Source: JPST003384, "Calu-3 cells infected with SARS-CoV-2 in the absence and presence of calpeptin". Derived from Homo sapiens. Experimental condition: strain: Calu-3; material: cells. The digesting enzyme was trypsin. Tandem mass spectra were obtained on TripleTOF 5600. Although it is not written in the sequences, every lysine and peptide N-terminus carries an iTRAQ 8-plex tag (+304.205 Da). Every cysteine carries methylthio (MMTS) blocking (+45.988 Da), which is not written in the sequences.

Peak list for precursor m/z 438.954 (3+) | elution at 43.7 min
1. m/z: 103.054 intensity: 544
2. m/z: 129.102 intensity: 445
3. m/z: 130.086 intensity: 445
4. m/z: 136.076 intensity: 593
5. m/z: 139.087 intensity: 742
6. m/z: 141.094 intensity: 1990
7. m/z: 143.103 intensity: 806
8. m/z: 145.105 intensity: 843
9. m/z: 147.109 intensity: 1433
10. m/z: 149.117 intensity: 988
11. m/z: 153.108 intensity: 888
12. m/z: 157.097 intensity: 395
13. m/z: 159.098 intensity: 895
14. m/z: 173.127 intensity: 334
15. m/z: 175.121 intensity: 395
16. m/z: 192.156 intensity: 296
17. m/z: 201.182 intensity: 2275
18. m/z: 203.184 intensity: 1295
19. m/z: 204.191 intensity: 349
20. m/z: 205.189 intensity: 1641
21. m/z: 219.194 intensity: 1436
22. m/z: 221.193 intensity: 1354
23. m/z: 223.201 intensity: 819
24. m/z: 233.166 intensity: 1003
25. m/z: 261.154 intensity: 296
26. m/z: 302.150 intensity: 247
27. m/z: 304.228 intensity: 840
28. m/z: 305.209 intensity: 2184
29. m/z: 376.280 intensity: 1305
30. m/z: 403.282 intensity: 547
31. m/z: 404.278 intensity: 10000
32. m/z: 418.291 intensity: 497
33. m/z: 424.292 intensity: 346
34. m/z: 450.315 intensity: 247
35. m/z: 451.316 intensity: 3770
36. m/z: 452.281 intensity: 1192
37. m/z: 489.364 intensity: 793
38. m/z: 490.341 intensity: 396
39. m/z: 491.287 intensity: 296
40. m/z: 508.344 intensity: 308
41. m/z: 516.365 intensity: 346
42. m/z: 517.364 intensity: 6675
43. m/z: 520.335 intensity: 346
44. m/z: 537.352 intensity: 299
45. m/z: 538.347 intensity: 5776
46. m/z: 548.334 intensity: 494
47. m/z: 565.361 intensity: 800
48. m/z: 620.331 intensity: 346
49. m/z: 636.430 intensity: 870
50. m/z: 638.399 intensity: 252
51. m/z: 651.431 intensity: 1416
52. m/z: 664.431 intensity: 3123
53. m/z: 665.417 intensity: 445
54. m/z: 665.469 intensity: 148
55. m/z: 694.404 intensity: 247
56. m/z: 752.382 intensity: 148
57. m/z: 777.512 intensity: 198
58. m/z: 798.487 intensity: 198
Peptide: VIVGTIRPR
Confidence: favoured, 70%
Runners-up: none
Measured neutral mass: 1313.840 Da
Assigned peaks:
175.12  y1
376.28  a1
404.28  b1
489.36  a2
517.36  b2
798.49  y7